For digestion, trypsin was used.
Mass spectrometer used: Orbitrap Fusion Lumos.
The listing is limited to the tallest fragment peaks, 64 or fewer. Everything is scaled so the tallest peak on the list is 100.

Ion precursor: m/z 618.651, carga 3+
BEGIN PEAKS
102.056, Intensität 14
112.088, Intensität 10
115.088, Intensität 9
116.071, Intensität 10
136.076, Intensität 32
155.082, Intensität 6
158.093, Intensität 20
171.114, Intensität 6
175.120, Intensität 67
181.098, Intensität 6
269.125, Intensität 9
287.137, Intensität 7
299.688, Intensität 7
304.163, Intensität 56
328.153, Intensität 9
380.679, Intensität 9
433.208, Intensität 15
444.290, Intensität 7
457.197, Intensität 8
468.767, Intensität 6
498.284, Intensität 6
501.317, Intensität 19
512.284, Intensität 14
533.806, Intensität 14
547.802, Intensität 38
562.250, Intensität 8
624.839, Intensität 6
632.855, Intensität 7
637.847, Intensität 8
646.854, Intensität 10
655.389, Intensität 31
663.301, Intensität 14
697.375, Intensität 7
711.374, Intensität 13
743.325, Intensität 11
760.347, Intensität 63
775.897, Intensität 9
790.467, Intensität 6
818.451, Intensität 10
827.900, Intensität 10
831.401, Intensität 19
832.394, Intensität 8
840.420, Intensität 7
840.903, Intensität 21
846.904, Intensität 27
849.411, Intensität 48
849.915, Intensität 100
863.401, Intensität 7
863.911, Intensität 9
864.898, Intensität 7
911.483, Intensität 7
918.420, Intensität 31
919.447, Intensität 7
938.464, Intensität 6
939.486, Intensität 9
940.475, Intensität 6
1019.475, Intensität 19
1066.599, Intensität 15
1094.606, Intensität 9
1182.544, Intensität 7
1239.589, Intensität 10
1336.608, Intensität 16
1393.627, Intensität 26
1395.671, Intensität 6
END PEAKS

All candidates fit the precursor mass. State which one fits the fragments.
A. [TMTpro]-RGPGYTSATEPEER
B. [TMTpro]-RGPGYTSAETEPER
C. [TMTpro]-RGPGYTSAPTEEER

C

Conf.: very high
Annotation:
y1	175.120
y6	760.347
y2	304.163
b8 2+	547.802
imm Y	136.076
b4-NH3	655.389
y8	918.420
y13	1393.627
y1-NH3	158.093
y7	831.401
y9	1019.475
b2-NH3	501.317
y12	1336.608
y3	433.208
a8	1066.599
imm E	102.056
y5	663.301
b7 2+	512.284
b11 2+	711.374
y6-NH3	743.325
b10 2+	646.854
imm R-NH3	112.088
b5-NH3	818.451
y6 2+	380.679
b12 2+	775.897
int PTE	328.153
b8	1094.606
int PTEE	457.197
b10-H2O 2+	637.847
y4	562.250
b13 2+	840.420
y10	1182.544
y2-NH3	287.137
b3-NH3 2+	299.688
int GP	155.082
b6 2+	468.767